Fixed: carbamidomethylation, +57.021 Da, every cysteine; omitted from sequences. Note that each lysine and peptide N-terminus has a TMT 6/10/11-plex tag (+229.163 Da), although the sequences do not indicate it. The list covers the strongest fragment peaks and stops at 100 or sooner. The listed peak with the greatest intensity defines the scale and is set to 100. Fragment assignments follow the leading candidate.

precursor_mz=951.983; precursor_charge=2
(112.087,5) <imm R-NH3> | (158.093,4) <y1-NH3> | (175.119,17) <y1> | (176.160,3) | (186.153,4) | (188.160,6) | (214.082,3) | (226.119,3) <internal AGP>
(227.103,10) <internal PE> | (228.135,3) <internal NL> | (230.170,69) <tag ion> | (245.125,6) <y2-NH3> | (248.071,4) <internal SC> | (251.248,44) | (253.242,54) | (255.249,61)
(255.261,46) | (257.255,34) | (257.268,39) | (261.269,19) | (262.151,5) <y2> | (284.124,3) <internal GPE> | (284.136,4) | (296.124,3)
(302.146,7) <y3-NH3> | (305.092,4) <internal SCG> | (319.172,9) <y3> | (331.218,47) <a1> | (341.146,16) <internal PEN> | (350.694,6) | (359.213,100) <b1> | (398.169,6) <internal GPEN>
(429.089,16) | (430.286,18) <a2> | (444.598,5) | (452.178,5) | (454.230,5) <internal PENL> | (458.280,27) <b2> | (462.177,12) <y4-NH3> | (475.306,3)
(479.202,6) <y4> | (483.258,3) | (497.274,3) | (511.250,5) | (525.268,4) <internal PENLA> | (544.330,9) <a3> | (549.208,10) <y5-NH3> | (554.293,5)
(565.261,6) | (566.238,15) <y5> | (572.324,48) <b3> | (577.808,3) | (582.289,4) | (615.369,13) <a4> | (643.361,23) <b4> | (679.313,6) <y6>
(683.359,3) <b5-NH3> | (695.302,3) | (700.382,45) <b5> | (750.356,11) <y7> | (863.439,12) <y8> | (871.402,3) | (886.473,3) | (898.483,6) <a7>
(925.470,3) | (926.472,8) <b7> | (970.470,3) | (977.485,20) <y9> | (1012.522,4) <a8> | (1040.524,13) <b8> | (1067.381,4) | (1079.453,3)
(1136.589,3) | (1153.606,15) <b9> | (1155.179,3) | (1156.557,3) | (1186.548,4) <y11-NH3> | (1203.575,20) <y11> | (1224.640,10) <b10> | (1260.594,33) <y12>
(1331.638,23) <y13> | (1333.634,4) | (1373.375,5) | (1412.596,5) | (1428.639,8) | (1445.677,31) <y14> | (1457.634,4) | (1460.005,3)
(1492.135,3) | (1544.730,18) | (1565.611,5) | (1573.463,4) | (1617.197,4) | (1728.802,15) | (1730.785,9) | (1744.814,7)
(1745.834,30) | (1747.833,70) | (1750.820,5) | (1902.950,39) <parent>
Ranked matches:
- EVNAGPENLAISCGSR 0.99
Modifications: only the fixed ones | Elemental formula: C75[13C]4H132N23[15N]O28S | Share of listed intensity explained: 57% | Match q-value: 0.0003 | Taxon: Cyprinodon variegatus | Precursor neutral mass: 1901.951 Da | Order taken from the database: P6-E7

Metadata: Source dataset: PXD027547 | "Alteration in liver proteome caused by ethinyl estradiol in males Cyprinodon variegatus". The sample comes from Cyprinodon variegatus. Digestion of the proteins employed trypsin. Instrument = LTQ Orbitrap Elite.